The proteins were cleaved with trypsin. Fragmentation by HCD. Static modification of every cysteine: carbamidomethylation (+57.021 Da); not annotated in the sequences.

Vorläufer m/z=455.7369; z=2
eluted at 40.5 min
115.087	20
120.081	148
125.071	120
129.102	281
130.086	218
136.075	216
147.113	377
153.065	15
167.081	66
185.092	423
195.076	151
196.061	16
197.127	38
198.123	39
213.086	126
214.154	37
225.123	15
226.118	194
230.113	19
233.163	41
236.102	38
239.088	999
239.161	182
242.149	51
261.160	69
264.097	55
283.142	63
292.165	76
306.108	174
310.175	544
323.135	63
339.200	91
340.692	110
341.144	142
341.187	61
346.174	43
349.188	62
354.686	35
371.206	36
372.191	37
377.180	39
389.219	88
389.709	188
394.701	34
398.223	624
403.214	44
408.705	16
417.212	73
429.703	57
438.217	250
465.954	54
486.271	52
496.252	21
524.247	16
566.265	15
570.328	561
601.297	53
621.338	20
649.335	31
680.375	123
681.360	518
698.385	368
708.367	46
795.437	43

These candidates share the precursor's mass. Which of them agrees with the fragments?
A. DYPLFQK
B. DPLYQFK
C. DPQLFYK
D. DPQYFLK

The answer is DPQLFYK, option C. Matches (b and y ions) = 3 for A, 5 for B, 9 for C and 7 for D.

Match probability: 98%
Identified fragments: 147.113 is y1, 310.175 is y2, 570.328 is y4, 698.385 is y5, 795.437 is y6, 398.223 is y6++, 213.086 is b2, 341.144 is b3, 601.297 is b5, 129.102 is y1-H2O, 130.086 is y1-NH3, 292.165 is y2-H2O, 681.360 is y5-NH3, 341.187 is y5-NH3++, 389.709 is y6-NH3++, 195.076 is b2-H2O, 323.135 is b3-H2O, 185.092 is a2, 198.123 is int. PQ-CO, 214.154 is int. QL-CO, 226.118 is int. PQ, 233.163 is int. LF-CO, 242.149 is int. QL, 261.160 is int. LF, 339.200 is int. PQL, 389.219 is int. QLF, 486.271 is int. PQLF, 649.335 is int. PQLFY, 120.081 is Imm-F, 136.075 is Imm-Y